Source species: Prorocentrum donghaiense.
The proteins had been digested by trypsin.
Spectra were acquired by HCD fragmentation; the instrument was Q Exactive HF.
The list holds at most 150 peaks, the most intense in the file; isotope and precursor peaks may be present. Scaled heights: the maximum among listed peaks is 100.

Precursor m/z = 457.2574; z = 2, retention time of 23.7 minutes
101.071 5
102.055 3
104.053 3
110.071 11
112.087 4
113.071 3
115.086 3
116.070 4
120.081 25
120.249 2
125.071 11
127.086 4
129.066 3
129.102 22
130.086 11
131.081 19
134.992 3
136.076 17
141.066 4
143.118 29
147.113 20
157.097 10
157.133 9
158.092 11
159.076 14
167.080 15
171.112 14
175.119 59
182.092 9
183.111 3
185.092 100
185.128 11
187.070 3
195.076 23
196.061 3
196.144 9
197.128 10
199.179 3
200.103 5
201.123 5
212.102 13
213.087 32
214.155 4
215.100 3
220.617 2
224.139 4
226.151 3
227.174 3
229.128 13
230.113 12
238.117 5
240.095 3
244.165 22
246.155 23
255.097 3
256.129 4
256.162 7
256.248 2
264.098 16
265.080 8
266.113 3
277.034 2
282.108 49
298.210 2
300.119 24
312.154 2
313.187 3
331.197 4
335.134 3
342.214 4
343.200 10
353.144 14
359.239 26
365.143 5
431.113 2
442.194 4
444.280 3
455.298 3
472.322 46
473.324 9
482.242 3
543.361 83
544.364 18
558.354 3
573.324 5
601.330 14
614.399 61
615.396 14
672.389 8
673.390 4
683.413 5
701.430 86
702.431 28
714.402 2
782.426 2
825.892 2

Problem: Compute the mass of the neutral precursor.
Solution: Mass (neutral) 912.500 Da, computed as (m/z − 1.00728) × 2.

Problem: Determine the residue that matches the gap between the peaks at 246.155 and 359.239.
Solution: The separation is 113.084, consistent with leucine or isoleucine (L/I) at residue mass 113.084.

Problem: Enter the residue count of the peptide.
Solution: 9 residues.

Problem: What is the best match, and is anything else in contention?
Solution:
- DPSAALIAR (0.99)

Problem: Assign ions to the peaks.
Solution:
112.087 immonium R-NH3
131.081 int(SA-CO)
141.066 int(SA-H2O)
157.133 int(AL-CO)
158.092 y1-NH3
159.076 int(SA)
175.119 y1
185.092 a2
185.128 int(AL)
195.076 b2-H2O
199.179 int(LI-CO)
212.102 int(SAA-H2O)
213.087 b2
227.174 int(LI)
229.128 y2-NH3
230.113 int(SAA)
238.117 int(PSA-H2O)
246.155 y2
256.129 int(PSA)
282.108 b3-H2O
298.210 int(ALI)
300.119 b3
342.214 y3-NH3
353.144 b4-H2O
359.239 y3
442.194 b5
455.298 y4-NH3
472.322 y4
473.324 y4+i
543.361 y5
544.364 y5+i
614.399 y6
615.396 y6+i
683.413 y7-H2O
701.430 y7
702.431 y7+i